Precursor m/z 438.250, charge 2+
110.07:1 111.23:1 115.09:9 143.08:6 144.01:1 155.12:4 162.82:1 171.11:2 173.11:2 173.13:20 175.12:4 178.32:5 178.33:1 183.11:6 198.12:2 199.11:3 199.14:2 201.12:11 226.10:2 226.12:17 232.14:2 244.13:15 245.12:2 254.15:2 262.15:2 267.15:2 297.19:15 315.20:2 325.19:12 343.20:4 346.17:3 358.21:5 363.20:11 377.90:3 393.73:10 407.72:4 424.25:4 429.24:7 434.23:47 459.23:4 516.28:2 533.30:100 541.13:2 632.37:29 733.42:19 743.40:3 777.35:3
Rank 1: AATVVATSR (near certain, 99%)
Chemical formula: C36H66N12O13; Monoisotopic mass: 874.4872 Da; Explained intensity: 85%; Bond coverage: 7 of 8; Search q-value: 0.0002; Precursor neutral mass: 874.485 Da; Stretches of unproven order: none
Interpreted peaks: y1 = 175.12, y2 = 262.15, y3 = 363.20, y4 = 434.23, y5 = 533.30, y5²⁺ = 267.15, y6 = 632.37, y7 = 733.42, b2 = 143.08, b3 = 244.13, b4 = 343.20, y2-NH3 = 245.12, y3-NH3 = 346.17, y5-NH3 = 516.28, y7-H2O²⁺ = 358.21, y8-H2O²⁺ = 393.73, b3-H2O = 226.12, b4-H2O = 325.19, b5-H2O = 424.25, a2 = 115.09, a4 = 315.20, precursor-H2O²⁺ = 429.24, int(VA) = 171.11, int(TV-CO) = 173.13, int(TV-H2O) = 183.11, int(VV) = 199.14, int(TV) = 201.12

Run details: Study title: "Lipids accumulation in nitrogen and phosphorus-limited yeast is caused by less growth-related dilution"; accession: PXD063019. Species in the dataset: Yarrowia lipolytica and Rhodotorula toruloides. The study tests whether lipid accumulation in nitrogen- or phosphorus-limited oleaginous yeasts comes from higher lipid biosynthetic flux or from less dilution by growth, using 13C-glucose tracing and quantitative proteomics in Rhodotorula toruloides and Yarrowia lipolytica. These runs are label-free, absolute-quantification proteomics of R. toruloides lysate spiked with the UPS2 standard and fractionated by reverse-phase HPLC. Sample details: strain: IFO0880; material: cells; method: label-free data-dependent acquisition, Orbitrap Fusion Lumos. Proteins were cut into peptides with trypsin. Fragmentation | HCD.